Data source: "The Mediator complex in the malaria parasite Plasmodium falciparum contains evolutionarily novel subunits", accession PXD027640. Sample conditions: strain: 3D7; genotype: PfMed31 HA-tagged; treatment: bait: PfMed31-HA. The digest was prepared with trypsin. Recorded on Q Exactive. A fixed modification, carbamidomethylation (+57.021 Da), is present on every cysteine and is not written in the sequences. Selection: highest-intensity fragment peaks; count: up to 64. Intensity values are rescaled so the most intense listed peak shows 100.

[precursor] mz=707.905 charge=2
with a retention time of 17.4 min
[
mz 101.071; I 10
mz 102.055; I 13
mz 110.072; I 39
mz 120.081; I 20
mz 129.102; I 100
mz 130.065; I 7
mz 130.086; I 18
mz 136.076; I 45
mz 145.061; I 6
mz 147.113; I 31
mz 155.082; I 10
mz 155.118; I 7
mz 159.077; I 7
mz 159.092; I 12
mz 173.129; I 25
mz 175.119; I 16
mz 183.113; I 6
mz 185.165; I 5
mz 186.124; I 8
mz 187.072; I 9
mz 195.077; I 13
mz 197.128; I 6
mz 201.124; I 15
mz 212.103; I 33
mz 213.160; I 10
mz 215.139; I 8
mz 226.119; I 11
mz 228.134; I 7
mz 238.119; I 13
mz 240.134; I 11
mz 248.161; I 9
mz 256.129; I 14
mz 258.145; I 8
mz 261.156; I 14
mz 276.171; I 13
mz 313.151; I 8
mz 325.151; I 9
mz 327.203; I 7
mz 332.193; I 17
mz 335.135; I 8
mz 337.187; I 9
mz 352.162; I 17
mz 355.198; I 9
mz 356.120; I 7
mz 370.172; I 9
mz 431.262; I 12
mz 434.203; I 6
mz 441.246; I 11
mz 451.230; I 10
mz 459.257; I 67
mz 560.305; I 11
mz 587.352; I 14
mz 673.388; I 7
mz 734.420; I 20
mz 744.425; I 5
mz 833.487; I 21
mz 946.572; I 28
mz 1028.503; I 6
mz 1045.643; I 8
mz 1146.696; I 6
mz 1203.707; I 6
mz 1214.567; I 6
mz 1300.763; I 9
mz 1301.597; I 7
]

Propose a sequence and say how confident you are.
{"NPGTVLVFKPNTK": "firm, 99%"}

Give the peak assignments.
147.11  y1
248.16  y2
459.26  y4
587.35  y5
734.42  y6
833.49  y7
946.57  y8
1045.64  y9
1146.70  y10
1203.71  y11
1300.76  y12
212.10  b2
370.17  b4
129.10  y1-H2O
130.09  y1-NH3
441.25  y4-H2O
195.08  b2-NH3
352.16  b4-H2O
451.23  b5-H2O
238.12  int PGT-H2O
240.13  int GTV-H2O
256.13  int PGT
258.15  int GTV
313.15  int PNT
355.20  int PGTV
120.08  Imm-F

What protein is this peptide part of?
T-complex protein 1 subunit gamma (PF3D7_1229500, Q8I5C4), residues 4 to 16.

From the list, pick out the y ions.
y1, y2, y4, y5, y6, y7, y8, y9, y10, y11 and y12.

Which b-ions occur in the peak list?
b2 and b4.

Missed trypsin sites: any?
Count: 0.